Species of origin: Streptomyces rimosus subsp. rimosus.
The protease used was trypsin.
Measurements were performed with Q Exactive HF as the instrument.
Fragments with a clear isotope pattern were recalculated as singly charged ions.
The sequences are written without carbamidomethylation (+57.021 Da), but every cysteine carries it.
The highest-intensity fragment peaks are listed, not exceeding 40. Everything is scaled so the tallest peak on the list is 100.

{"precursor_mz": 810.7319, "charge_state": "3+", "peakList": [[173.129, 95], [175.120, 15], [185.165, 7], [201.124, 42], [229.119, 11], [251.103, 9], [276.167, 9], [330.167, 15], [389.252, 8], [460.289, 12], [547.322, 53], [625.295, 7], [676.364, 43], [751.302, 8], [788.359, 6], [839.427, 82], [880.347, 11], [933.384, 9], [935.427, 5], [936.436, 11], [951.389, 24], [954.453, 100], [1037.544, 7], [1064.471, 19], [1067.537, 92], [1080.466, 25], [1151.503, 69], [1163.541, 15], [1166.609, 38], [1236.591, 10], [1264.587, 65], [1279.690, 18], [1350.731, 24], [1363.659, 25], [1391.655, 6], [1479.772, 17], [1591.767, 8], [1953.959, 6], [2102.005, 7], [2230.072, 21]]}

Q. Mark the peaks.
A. 175.120 [y(1)], 276.167 [y(2)], 389.252 [y(3)], 460.289 [y(4)], 547.322 [y(5)], 676.364 [y(6)], 839.427 [y(7)], 954.453 [y(8)], 1067.537 [y(9)], 1166.609 [y(10)], 1279.690 [y(11)], 1350.731 [y(12)], 1479.772 [y(13)], 1953.959 [y(17)], 2230.072 [y(19)], 201.124 [b(2)], 330.167 [b(3)], 1080.466 [b(9)], 1151.503 [b(10)], 1264.587 [b(11)], 1363.659 [b(12)], 1591.767 [b(14)], 936.436 [y(8)-H2O], 173.129 [a(2)], 1236.591 [a(11)], 229.119 [internal-VE], 251.103 [internal-YS]

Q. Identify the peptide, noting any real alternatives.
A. TVEFYSSHEALVLDYESALTR
P(correct): 0.99
Close rivals: none

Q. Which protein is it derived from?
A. Phospho-2-dehydro-3-deoxyheptonate aldolase (aroH2, A0ABY3Z8L0), residues 229 to 249.

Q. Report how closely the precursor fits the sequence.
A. The calculated m/z equals 810.7323; accordingly, the error equals -0.5 ppm.

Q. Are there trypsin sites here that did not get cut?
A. No missed cleavages.

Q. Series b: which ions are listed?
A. b2, b3, b9, b10, b11, b12 and b14.